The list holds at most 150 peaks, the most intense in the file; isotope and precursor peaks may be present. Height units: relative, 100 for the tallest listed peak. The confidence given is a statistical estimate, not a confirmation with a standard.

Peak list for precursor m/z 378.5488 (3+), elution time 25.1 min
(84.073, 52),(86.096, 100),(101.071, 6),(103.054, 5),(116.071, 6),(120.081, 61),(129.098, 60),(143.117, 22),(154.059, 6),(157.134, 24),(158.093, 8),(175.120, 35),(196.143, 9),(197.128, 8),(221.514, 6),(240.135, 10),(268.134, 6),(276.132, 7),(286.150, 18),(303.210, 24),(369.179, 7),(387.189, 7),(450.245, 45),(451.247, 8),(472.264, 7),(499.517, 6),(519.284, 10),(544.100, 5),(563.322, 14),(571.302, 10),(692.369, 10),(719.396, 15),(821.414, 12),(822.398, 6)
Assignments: 175.120 y1 +R, 450.245 y3 +FQ, 563.322 y4 +L, 692.369 y5 +E, 821.414 y6 +E, 571.302 b5, 158.093 y1-NH3, 286.150 y2-NH3, 157.134 a2, 276.132 internal FQ, 387.189 internal KEE, 86.096 imm L/I, 101.071 imm Q, 120.081 imm F, 451.247 y3 iso1
Peptide candidates:
* AIKEELFQR, 99%
Molecular formula: C51H84N14O15; Theoretical neutral mass: 1132.6241 Da; Bond coverage: 5 of 8; Protein match: Protein translocase subunit SecA (secA, Q04J70); Protein positions: 681-689; Species: Streptococcus pneumoniae; Neutral mass: 1132.625 Da; Residues the ladder does not order: A1-K3, F7-Q8

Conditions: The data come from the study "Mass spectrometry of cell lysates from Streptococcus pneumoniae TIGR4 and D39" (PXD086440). The study's record names Streptococcus pneumoniae TIGR4 and Streptococcus pneumoniae D39. Experimental condition: strain: TIGR4; genotype: wild type; material: cell lysate; extract: size-exclusion fractions 4-5, >10 kDa, SDS-PAGE band. Enzyme used for proteolysis: trypsin. Analysis was carried out on Q Exactive HF.